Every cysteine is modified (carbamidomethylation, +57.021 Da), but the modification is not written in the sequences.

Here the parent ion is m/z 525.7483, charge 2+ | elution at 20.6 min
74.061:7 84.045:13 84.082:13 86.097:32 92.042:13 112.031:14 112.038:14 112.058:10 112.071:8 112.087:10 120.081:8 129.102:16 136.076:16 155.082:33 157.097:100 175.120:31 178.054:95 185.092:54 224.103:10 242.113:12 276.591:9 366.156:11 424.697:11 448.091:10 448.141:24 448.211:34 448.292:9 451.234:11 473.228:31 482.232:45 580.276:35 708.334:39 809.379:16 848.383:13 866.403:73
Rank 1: SPGTQEM[Dioxidation]LR (confidence 85%); alternatively something unlisted (confidence 15%)
Molecular formula: C41H71N13O17S | Mass error: +0.8 ppm | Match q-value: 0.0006 | Protein's organism: Homo sapiens | Neutral mass: 1049.482 Da | Stretches of unproven order: M7-L8
Peak identities: 74.061 -> imm T | 84.045 -> imm E-H2O | 86.097 -> imm L/I | 112.087 -> imm R-NH3 | 155.082 -> PG internal | 157.097 -> a2+ | 175.120 -> y1+ | 185.092 -> b2+ | 224.103 -> b3-H2O+ | 242.113 -> b3+ | 424.697 -> y7-H2O++ | 451.234 -> y3+ | 473.228 -> y8-H2O++ | 482.232 -> y8++ | 580.276 -> y4+ | 708.334 -> y5+ | 809.379 -> y6+ | 866.403 -> y7+

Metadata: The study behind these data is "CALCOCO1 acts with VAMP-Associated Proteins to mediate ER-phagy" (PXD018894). Organism: Homo sapiens. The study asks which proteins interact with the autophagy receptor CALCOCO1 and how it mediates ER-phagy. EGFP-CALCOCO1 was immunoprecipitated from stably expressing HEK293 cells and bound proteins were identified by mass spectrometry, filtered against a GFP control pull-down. The sample: strain: Flp-In T-REx HEK293; material: cell lysate; genotype: stable expression of EGFP-CALCOCO1; treatment: bait: EGFP-CALCOCO1; extract: GFP immunoprecipitate. The protease used was trypsin. The measurements used Q Exactive as the mass spectrometer and HCD for fragmentation.